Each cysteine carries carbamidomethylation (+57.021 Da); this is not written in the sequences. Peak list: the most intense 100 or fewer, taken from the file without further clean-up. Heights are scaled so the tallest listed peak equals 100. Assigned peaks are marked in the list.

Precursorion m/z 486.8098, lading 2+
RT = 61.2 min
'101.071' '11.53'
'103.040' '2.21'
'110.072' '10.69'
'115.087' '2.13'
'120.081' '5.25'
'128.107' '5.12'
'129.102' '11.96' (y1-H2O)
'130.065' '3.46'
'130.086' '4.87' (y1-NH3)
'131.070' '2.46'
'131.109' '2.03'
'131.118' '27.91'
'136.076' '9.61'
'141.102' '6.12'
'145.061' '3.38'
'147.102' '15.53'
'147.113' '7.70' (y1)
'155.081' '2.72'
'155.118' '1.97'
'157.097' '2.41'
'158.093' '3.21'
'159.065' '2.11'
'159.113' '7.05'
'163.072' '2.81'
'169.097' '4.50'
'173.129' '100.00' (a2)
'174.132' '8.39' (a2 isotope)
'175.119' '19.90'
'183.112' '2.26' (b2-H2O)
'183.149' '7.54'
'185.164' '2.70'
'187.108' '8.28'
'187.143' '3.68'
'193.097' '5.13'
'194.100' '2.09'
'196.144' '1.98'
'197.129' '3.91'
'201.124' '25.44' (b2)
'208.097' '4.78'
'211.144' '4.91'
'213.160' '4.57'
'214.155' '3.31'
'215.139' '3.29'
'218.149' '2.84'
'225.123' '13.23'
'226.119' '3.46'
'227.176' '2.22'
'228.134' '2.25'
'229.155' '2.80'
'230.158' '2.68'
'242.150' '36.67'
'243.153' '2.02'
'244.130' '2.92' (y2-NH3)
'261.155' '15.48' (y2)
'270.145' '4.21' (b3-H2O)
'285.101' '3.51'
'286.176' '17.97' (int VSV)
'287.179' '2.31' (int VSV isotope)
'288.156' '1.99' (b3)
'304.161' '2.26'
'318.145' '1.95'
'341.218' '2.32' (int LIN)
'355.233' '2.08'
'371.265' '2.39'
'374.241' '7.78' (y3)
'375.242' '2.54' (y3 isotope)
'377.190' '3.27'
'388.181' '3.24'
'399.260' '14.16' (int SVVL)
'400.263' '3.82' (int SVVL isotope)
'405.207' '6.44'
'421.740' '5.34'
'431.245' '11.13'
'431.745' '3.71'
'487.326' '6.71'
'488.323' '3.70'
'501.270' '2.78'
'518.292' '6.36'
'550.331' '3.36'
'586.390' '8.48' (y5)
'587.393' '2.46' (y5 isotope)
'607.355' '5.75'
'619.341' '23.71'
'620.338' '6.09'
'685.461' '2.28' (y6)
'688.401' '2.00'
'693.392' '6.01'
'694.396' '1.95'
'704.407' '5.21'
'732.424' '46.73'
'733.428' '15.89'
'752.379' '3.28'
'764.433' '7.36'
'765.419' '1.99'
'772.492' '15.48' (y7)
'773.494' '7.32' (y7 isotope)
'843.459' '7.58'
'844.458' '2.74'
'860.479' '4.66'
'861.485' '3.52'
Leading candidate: TVSVVLINK (0.99)
Chemical formula: C44H81N11O13 | Monoisotopic mass: 971.6015 Da | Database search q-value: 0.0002 | Organism: Chlamydomonas reinhardtii | Residues the ladder does not order: T1-V2, V5-L6
Looks chimeric with: LQITLTER, charge 2, m/z 487.29; its peaks: y1 175.119, b2 242.150, y2 304.161, b3 355.233, y3 405.207, y4 518.292, y5 619.341, y6 732.424, y7 860.479

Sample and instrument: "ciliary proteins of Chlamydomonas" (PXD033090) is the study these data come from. This sample is of Chlamydomonas reinhardtii origin. Protease: trypsin. The fragmentation method was HCD, and the measurements were made on Q Exactive HF.